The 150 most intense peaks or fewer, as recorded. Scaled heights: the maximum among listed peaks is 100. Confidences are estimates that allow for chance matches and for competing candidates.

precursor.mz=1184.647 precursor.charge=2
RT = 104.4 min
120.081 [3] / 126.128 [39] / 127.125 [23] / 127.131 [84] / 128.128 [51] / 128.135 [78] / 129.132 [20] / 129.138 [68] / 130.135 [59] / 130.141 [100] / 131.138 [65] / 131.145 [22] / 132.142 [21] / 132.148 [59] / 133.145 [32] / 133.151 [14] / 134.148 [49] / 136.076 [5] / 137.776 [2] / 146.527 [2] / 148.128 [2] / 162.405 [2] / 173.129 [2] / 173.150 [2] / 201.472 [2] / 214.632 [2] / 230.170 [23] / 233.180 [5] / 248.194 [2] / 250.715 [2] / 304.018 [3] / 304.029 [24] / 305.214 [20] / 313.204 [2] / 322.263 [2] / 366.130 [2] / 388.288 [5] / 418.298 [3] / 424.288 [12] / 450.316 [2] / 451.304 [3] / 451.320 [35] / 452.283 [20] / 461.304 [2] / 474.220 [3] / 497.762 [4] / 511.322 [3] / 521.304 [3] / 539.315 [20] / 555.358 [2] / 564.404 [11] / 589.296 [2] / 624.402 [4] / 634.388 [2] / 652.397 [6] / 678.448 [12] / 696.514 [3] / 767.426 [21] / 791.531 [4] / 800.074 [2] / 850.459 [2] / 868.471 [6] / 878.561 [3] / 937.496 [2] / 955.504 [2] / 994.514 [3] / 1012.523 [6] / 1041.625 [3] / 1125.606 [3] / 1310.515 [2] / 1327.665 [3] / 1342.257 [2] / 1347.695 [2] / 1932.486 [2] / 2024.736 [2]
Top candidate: [TMTpro]-FSIDTSGISDYSLNIK[TMTpro]
Certainty: firm
Modifications: a TMTpro tag on the N-terminus and a TMTpro tag on K16 | Molecular formula: C94[13C]14H172N20[15N]4O34 | Calculated mass: 2367.2819 Da | Bonds covered: 14 of 15 | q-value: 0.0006 | Protein: Murinoglobulin 1 like 1 (Mug5, A0A8I5Y1T7) | Residues: 394-409 | Neutral mass: 2367.279 Da
Fragment ions:
| m/z | ion |
|---|---|
| 120.081 | immonium F |
| 126.128 | reporter ion |
| 127.125 | reporter ion |
| 127.131 | reporter ion |
| 128.128 | reporter ion |
| 128.135 | reporter ion |
| 129.132 | reporter ion |
| 129.138 | reporter ion |
| 130.135 | reporter ion |
| 130.141 | reporter ion |
| 131.138 | reporter ion |
| 131.145 | reporter ion |
| 132.142 | reporter ion |
| 132.148 | reporter ion |
| 133.145 | reporter ion |
| 133.151 | reporter ion |
| 134.148 | reporter ion |
| 136.076 | immonium Y |
| 305.214 | tag ion |
| 366.130 | SDY internal |
| 424.288 | a1 |
| 451.320 | y1 |
| 452.283 | b1 |
| 511.322 | a2 |
| 521.304 | b2-H2O |
| 539.315 | b2 |
| 564.404 | y2 |
| 624.402 | a3 |
| 634.388 | b3-H2O |
| 652.397 | b3 |
| 678.448 | y3 |
| 767.426 | b4 |
| 791.531 | y4 |
| 850.459 | b5-H2O |
| 868.471 | b5 |
| 878.561 | y5 |
| 937.496 | b6-H2O |
| 955.504 | b6 |
| 994.514 | b7-H2O |
| 1012.523 | b7 |
| 1041.625 | y6 |
| 1125.606 | b8 |
| 1327.665 | b10 |

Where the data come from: This sample is of Rattus norvegicus origin. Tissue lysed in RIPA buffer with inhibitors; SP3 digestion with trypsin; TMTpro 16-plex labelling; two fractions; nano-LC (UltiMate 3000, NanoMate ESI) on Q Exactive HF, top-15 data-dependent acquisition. Sample details: strain: Wistar (RjHan:WI), male; material: liver; fraction: 1. The peptides result from digestion with trypsin. Tandem mass spectra were obtained on Q Exactive HF by means of HCD fragmentation.